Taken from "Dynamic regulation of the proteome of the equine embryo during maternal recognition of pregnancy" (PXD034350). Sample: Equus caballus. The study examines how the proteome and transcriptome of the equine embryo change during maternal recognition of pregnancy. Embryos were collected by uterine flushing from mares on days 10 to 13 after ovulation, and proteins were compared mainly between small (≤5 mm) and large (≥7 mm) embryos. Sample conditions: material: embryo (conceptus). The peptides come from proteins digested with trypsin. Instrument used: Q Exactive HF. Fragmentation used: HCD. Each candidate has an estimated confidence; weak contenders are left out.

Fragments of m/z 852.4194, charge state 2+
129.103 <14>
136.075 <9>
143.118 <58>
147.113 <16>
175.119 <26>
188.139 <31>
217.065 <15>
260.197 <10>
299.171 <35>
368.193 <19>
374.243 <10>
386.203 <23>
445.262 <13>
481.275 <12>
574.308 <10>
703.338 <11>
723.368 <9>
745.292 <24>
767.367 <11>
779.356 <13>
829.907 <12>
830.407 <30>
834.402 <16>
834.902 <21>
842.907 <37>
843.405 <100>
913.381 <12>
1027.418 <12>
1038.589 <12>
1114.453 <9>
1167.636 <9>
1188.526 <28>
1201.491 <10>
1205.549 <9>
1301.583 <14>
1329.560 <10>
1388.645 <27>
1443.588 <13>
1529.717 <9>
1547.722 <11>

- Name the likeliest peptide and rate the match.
  (cam)-LQSIGTENTEENRR (fairly confident)

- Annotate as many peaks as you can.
  175.119  y(1)
445.262  y(3)
574.308  y(4)
1205.549  y(10)
767.367  y(13) 2+
299.171  b(2)
386.203  b(3)
1529.717  b(13)
1188.526  y(10)-NH3
1388.645  y(12)-NH3
368.193  b(3)-H2O
481.275  b(4)-H2O
143.118  a(1)
843.405  precursor-H2O 2+

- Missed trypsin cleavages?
  It contains 1, located after R13.

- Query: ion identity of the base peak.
  m/z 843.405 = precursor-H2O 2+; the whole peptide after loss of water.